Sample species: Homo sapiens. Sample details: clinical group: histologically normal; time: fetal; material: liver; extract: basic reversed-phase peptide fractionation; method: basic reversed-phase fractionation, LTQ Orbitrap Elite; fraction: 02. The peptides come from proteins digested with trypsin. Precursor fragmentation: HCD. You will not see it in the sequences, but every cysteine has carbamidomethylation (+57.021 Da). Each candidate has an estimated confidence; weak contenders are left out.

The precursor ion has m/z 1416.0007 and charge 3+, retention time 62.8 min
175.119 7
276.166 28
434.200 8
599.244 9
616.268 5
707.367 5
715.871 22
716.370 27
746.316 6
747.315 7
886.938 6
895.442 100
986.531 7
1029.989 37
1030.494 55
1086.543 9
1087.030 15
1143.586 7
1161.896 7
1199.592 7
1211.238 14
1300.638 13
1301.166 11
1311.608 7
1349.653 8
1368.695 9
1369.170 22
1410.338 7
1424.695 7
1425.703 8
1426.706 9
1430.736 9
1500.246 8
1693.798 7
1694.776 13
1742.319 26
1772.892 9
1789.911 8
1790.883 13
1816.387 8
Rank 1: SNTGGQAFPQCVFDHWQ(+0.98)ILPGDPFDNSSRPSQVVAETR (highly likely, 90%)
Mods: deamidation on Q17 | Bonds covered: 13 of 37 | From protein: Elongation factor 2 (EEF2, P13639) | Position in protein: 802-839 | Protein's organism: Homo sapiens | Neutral mass: 4244.980 Da | Residues whose order the peaks leave open: S1-A7, Q10-F13, W16-I18, P20-D22, P23-D25, N26-R29, P30-E36
Interpreted peaks:
175.119	y1
276.166	y2
599.244	b7-NH3
616.268	b7
707.367	y13-NH3(2+)
715.871	y13(2+)
716.370	y13(2+) iso1
746.316	b8-NH3
747.315	int(PQCVFD)
886.938	y16-NH3(2+)
895.442	y16(2+)
986.531	y9
1029.989	y19(2+)
1030.494	y19(2+) iso1
1086.543	y20(2+)
1300.638	y23(2+)
1369.170	y24(2+)
1410.338	precursor-NH3(3+)
1426.706	y25(2+)
1430.736	y13
1693.798	y29(2+)
1742.319	y30(2+)